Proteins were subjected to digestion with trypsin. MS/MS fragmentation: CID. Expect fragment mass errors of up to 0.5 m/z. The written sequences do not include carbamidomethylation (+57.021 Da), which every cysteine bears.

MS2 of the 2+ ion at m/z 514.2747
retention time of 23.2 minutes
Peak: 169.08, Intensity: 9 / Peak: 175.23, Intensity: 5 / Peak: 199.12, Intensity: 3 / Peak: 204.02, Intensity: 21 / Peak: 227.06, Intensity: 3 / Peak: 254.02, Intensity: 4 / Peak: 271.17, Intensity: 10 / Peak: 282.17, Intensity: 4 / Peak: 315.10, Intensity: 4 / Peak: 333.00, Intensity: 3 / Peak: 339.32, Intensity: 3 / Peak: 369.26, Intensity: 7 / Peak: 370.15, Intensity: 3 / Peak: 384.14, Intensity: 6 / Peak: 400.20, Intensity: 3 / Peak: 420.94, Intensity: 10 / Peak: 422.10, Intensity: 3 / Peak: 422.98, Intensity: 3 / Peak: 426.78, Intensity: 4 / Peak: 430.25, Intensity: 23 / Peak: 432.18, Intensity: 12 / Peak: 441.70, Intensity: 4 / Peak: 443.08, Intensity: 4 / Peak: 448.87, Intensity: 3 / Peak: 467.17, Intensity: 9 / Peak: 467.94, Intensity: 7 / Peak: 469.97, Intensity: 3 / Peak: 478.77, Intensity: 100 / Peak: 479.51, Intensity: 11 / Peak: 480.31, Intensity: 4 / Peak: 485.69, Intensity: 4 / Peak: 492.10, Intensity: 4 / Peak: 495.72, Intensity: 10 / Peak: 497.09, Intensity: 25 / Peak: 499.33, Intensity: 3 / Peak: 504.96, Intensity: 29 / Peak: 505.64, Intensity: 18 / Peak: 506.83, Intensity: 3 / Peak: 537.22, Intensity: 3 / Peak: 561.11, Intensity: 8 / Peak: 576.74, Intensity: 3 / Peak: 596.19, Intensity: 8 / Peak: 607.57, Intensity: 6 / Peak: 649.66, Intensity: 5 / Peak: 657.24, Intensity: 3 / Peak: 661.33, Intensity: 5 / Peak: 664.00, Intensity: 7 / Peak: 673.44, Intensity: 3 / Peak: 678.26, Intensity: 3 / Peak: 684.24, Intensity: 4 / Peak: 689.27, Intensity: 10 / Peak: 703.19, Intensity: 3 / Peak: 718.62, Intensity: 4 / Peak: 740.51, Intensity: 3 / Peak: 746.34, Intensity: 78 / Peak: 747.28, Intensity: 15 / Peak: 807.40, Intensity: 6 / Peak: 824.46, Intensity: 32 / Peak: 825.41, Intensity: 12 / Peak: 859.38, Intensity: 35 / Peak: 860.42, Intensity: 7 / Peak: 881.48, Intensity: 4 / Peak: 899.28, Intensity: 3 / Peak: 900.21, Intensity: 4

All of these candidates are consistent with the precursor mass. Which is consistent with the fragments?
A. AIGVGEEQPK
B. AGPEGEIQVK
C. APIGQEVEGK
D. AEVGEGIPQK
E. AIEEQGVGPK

Answer C: APIGQEVEGK. Match counts for b and y ions: 3 for A, 4 for B, 16 for C, 3 for D and 5 for E.

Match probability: 0.99
Explained peaks: 169.08 b2 | 204.02 y2 | 282.17 b3 | 315.10 y3-H2O | 430.25 y8²⁺ | 432.18 y4 | 467.17 b5 | 478.77 y9²⁺ | 504.96 prec-H2O²⁺ | 596.19 b6 | 678.26 b7-NH3 | 689.27 y6 | 746.34 y7 | 747.28 y7 13C | 807.40 b8-NH3 | 824.46 b8 | 825.41 b8 13C | 859.38 y8 | 860.42 y8 13C | 881.48 b9